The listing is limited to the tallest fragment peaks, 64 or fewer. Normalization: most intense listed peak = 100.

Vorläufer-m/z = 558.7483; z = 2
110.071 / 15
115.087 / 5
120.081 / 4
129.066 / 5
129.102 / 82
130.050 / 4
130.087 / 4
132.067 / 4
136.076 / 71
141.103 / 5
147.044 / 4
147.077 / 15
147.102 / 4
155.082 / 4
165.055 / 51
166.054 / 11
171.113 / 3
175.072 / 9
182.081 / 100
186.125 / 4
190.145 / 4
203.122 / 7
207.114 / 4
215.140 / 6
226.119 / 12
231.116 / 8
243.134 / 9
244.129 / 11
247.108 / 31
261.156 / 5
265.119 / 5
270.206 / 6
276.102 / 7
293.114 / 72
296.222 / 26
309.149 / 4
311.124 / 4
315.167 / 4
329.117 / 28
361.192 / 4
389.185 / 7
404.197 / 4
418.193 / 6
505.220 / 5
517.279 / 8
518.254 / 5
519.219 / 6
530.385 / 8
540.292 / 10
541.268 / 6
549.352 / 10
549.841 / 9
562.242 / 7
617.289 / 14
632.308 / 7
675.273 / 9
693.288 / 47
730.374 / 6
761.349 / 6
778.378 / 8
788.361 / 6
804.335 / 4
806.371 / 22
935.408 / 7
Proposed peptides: {"SSDKSGMIEY": 0.99}
PTMs: none
Chemical formula: C46H73N11O19S
Monoisotopic mass: 1115.4805 Da
Precursor mass error: +1.4 ppm
Bonds covered: 7 of 9
Protein match: Peptidylprolyl isomerase domain and WD repeat-containing protein 1 (PPWD1, Q96BP3)
Taxon: Homo sapiens
Neutral mass: 1115.482 Da
Fragment assignments:
182.081 y(1)
293.114 y(2)-H2O
136.076 immonium Y
693.288 b(7)
806.371 b(8)
147.077 a(2)
244.129 internal DK
175.072 b(2)
675.273 b(7)-H2O
243.134 internal IE
778.378 a(8)
935.408 b(9)
562.242 b(6)
276.102 internal SGM
389.185 internal SGMI
788.361 b(8)-H2O
215.140 internal IE-CO
418.193 b(4)
505.220 b(5)
311.124 y(2)
404.197 internal KSGM

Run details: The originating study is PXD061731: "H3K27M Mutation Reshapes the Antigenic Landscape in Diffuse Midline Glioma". Sample organism: Homo sapiens. Cell pellets lysed in CHAPS buffer; HLA-I complexes immunoprecipitated with W6/32 on magnetic protein A beads; acid elution, C18 cleanup, stepwise acetonitrile fractions pooled into three pools; nanoLC C18 90-min gradient, Orbitrap Exploris 480 DDA, HCD. Experimental condition: strain: BT245; material: cells; genotype: H3K27M knockout (mutant H3F3A allele disrupted); health: diffuse midline glioma, H3K27-altered; treatment: untreated; medium: tumour stem medium; extract: HLA class I immunoprecipitation (W6/32). No digest: the peptides were measured without adding a protease. The peptide ions were fragmented by HCD; the mass spectrometer was Orbitrap Exploris 480.